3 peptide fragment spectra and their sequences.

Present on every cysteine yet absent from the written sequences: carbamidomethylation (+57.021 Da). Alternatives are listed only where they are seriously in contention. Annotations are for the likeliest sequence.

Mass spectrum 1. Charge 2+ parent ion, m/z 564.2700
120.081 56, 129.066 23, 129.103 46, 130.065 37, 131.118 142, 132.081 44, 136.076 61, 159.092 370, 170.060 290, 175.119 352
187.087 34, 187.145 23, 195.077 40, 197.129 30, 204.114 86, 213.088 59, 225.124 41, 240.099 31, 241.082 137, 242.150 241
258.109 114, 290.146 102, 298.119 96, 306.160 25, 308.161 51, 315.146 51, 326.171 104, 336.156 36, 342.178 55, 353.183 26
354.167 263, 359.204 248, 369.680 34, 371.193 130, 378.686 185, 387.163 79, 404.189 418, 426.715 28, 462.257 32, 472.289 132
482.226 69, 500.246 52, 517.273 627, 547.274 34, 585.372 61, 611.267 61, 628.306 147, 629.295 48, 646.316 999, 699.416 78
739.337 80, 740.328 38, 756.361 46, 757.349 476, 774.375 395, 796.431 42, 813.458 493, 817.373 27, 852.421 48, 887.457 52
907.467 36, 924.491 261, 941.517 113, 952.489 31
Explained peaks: 175.12 [y1] | 213.09 [a2] | 240.10 [int. QE-H2O] | 241.08 [b2] | 242.15 [int. LQ] | 258.11 [int. QE] | 290.15 [y2] | 315.15 [y5-NH3++] | 326.17 [a3] | 336.16 [b3-H2O] | 353.18 [int. ELQ-H2O] | 354.17 [b3] | 371.19 [int. ELQ] | 378.69 [y6-H2O++] | 387.16 [y3-NH3] | 404.19 [y3] | 482.23 [b4] | 500.25 [y4-NH3] | 517.27 [y4] | 611.27 [b5] | 628.31 [y5-H2O] | 629.30 [y5-NH3] | 646.32 [y5] | 756.36 [y6-H2O] | 757.35 [y6-NH3] | 774.38 [y6] | 887.46 [y7]
Top candidate: [-17.0265]-QELQELNDR - secure, 99%
PTMs: cyclisation to pyroglutamate on the N-terminus; Intensity explained: 61%
Probably mixed in: WQNNLLPSR (2+), giving 359.20 [y3] | 472.29 [y4] | 585.37 [y5] | 699.42 [y6] | 813.46 [y7] | 941.52 [y8]

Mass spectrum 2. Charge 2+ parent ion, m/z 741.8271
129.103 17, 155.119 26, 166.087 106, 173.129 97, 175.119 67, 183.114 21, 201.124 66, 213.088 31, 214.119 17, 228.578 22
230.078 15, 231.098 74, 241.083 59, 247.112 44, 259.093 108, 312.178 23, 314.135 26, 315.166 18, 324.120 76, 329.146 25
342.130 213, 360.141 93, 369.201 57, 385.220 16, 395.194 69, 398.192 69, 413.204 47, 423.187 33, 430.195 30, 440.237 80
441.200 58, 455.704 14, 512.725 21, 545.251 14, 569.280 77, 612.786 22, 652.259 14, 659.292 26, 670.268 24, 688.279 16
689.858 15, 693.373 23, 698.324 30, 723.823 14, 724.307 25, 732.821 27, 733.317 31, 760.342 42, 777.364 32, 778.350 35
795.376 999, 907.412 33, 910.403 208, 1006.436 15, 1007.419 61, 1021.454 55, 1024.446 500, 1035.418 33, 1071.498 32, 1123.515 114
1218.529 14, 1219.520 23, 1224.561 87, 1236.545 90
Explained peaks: 173.13 [int. TV-CO] | 175.12 [y1] | 183.11 [int. TV-H2O] | 201.12 [int. TV] | 213.09 [int. DP] | 214.12 [int. VN] | 230.08 [int. ND] | 231.10 [a2] | 241.08 [b2-H2O] | 259.09 [b2] | 312.18 [y2] | 315.17 [int. TVN] | 329.15 [int. VND] | 342.13 [b3-H2O] | 360.14 [b3] | 369.20 [y3] | 398.19 [y7++] | 430.20 [int. TVND] | 440.24 [y4] | 441.20 [b4-H2O] | 455.70 [y8++] | 512.73 [y9++] | 569.28 [y5] | 612.79 [y11++] | 670.27 [b6-H2O] | 688.28 [b6] | 698.32 [y6] | 732.82 [prec-H2O++] | 733.32 [prec-NH3++] | 777.36 [y7-H2O] | 778.35 [y7-NH3] | 795.38 [y7] | 910.40 [y8] | 1006.44 [y9-H2O] | 1007.42 [y9-NH3] | 1024.45 [y9] | 1123.52 [y10] | 1224.56 [y11]
Top candidate: EETVNDPEEAGHR - secure, 99%
PTMs: none; Intensity explained: 79%

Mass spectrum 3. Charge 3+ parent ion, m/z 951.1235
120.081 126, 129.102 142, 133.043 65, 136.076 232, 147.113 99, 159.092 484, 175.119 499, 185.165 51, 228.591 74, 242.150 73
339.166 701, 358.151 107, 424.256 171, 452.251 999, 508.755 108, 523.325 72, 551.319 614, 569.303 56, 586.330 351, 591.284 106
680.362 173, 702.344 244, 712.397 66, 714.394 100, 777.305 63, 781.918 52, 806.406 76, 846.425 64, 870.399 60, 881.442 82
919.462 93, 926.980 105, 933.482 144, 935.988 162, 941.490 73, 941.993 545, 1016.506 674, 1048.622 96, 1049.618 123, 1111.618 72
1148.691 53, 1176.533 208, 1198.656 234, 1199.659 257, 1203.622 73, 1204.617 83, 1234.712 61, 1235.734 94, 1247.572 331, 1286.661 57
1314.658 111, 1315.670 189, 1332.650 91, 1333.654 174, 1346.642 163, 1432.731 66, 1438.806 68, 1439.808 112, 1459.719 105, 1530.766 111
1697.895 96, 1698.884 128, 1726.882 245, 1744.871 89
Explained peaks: 129.10 [y1-H2O] | 133.04 [C(cam) immonium] | 136.08 [Y immonium] | 147.11 [y1] | 159.09 [W immonium] | 358.15 [b3] | 508.76 [y8++] | 777.31 [b6-NH3] | 919.46 [y7] | 1016.51 [y8] | 1176.53 [y9] | 1247.57 [y10] | 1346.64 [y11] | 1459.72 [y12] | 1530.77 [y13]
Top candidate: GNWCYINATLQALVACPPMYHLMK - probable, 90%
PTMs: only the fixed ones; Intensity explained: 26%

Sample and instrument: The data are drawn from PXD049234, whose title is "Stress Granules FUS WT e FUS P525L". Sample: Homo sapiens. The study characterises the protein content of stress granules in a neural human cell model carrying wild-type FUS or the ALS-linked FUS P525L mutant. Stress granules induced by arsenite were immunoprecipitated through GFP-tagged G3BP1, with beads-only controls, in triplicate. Sample details: material: stress granule immunoprecipitate; genotype: FUS wild type; treatment: anti-GFP pull-down (GFP-G3BP1); stress: sodium arsenite 0.5 mM. Peptides were generated by digestion with trypsin. Spectra were recorded on Orbitrap Exploris 480 using HCD fragmentation.